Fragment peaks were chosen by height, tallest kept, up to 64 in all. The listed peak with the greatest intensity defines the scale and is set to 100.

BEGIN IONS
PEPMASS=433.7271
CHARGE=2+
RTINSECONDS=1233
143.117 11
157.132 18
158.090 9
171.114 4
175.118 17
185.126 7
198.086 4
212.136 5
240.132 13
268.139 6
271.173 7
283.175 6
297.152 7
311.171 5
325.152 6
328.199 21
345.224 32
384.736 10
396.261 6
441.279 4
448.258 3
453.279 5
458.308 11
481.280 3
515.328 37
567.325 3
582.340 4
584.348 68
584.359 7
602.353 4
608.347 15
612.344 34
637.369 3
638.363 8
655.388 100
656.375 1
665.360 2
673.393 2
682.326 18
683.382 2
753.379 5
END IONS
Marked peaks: a2 157.132, y1-17 158.090, y1 175.118, b2 185.126, y2-17 271.173, b4-98 311.171, y3-17 328.199, y3 345.224, precursor-98(2+) 384.736, y4-17 441.279, y4 458.308, b6-98 481.280, y5 515.328, y6-98 584.348, y7-98 655.388, y6 682.326
Match: LAS(+79.97)GLGLR, 99%
Modified residues: phosphorylation on S3
Chemical formula: C34H64N11O13P
Calculated monoisotopic mass: 865.4423 Da
Intensity explained: 69%
Backbone bonds with an ion: 5 of 7
Order not shown by the fragments: L1-A2, G6-L7

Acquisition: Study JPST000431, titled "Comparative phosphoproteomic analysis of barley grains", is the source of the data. Proteins were digested with trypsin. Tandem mass spectra were obtained on TripleTOF 5600.